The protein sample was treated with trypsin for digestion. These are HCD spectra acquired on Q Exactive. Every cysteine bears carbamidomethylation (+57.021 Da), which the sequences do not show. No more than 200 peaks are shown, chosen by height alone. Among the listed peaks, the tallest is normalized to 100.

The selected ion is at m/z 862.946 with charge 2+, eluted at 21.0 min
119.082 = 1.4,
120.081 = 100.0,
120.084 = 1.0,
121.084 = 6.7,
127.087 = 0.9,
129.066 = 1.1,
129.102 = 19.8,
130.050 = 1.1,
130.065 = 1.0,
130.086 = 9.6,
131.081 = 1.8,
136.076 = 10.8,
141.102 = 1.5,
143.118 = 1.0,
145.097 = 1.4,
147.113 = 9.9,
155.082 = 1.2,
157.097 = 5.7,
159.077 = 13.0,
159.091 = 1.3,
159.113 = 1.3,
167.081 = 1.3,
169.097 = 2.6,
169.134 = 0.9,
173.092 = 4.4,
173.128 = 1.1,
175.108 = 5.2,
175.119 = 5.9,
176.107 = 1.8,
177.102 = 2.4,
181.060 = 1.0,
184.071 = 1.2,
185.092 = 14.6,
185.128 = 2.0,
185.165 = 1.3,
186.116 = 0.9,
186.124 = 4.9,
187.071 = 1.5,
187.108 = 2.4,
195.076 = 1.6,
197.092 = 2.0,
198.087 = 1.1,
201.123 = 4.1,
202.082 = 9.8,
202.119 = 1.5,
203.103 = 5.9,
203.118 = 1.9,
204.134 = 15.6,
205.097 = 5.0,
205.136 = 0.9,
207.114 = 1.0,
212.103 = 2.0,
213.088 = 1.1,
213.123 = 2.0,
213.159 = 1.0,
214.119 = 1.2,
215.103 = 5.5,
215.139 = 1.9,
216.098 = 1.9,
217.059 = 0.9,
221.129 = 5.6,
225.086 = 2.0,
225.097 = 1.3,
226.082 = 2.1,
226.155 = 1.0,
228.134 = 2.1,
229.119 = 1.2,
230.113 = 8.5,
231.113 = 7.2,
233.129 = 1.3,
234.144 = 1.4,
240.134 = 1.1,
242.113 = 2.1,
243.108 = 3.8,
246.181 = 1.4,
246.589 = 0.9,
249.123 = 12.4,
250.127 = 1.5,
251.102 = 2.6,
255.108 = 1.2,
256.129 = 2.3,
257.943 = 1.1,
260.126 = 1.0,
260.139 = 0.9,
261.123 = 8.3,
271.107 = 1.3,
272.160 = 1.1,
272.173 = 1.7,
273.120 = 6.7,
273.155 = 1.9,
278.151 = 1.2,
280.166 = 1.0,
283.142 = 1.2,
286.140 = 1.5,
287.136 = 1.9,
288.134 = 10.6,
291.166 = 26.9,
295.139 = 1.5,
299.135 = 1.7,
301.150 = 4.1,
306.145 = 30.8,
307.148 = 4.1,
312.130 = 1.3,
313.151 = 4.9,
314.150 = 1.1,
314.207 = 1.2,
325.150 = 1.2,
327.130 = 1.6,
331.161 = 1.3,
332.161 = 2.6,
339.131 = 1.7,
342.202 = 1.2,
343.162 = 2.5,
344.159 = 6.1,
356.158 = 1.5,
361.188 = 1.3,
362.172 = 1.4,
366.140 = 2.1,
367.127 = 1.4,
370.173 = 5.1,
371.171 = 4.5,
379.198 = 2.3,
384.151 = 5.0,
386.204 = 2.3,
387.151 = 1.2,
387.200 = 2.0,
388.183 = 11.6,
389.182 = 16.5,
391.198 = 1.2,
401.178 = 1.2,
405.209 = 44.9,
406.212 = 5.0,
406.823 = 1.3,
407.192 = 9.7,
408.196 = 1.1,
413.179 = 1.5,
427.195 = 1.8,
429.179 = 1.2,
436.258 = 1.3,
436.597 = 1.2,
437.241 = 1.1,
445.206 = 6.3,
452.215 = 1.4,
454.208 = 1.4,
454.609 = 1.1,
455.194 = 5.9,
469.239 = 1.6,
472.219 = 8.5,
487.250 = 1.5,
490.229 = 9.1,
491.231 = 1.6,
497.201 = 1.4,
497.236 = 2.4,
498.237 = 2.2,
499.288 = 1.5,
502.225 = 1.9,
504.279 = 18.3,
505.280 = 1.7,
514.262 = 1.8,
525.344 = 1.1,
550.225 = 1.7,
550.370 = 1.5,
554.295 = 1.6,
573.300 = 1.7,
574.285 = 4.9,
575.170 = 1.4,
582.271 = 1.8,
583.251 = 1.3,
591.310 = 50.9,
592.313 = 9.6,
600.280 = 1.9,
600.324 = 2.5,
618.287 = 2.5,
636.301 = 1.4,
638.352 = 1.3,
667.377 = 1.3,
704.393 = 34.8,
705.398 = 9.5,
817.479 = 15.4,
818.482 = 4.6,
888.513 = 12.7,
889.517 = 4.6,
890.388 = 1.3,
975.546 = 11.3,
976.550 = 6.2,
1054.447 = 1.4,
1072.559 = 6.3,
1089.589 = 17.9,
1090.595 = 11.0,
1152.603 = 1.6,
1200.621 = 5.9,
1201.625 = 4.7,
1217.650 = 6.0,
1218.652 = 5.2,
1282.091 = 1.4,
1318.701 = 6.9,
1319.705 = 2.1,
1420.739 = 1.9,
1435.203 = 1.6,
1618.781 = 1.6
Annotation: 147.113 [y1 +K], 204.134 [y2 +G], 291.166 [y3 +S], 405.209 [y4 +N], 504.279 [y5 +V], 591.310 [y6 +S], 704.393 [y7 +L], 817.479 [y8 +I], 888.513 [y9 +A], 975.546 [y10 +S], 1089.589 [y11 +N], 1217.650 [y12 +Q], 1318.701 [y13 +T], 159.077 [b2 +TG], 306.145 [b3 +F], 407.192 [b4 +T], 636.301 [b6 +TQ], 129.102 [y1-H2O], 130.086 [y1-NH3], 186.124 [y2-H2O], 187.108 [y2-NH3], 273.155 [y3-H2O], 387.200 [y4-H2O], 388.183 [y4-NH3], 487.250 [y5-NH3], 573.300 [y6-H2O], 574.285 [y6-NH3], 1072.559 [y11-NH3], 1200.621 [y12-NH3], 600.324 [y12-H2O++], 288.134 [b3-H2O], 389.182 [b4-H2O], 490.229 [b5-H2O], 618.287 [b6-H2O], 131.081 [a2], 278.151 [a3], 379.198 [a4], 173.128 [int LS-CO], 175.108 [int TT-CO], 177.102 [int GF-CO], 184.071 [int NS-H2O], 185.092 [int TT-H2O], 185.128 [int AI], 201.123 [int LS], 202.082 [int NS], 202.119 [int TQ-CO], 203.103 [int TT], 205.097 [int GF], 212.103 [int TQ-H2O], 214.119 [int VN], 221.129 [int FT-CO], 230.113 [int TQ], 231.113 [int FT-H2O], 243.108 [int QN], 249.123 [int FT], 255.108 [int NSA-H2O], 272.160 [int SAI], 273.120 [int NSA], 283.142 [int SVN-H2O], 301.150 [int SVN], 313.151 [int TTQ-H2O], 314.207 [int ILS], 331.161 [int TTQ], 344.159 [int TQN], 386.204 [int NSAI], 401.178 [int QNSA], 445.206 [int TTQN], 120.081 [imm F], 121.084 [imm F isotope], 205.136 [y2 isotope], 250.127 [int FT isotope], 307.148 [b3 isotope], 406.212 [y4 isotope], 408.196 [b4 isotope], 491.231 [b5-H2O isotope], 505.280 [y5 isotope], 592.313 [y6 isotope], 705.398 [y7 isotope], 818.482 [y8 isotope], 889.517 [y9 isotope], 976.550 [y10 isotope], 1090.595 [y11 isotope], 1201.625 [y12-NH3 isotope], 1218.652 [y12 isotope], 1319.705 [y13 isotope]
Putative peptide: TGFTTQNSAILSVNSGK
Confidence in the match: 0.99
Modifications: none; Chemical formula: C73H121N21O27; Backbone bonds with an ion: 15 of 16; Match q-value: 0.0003; Measured neutral mass: 1723.877 Da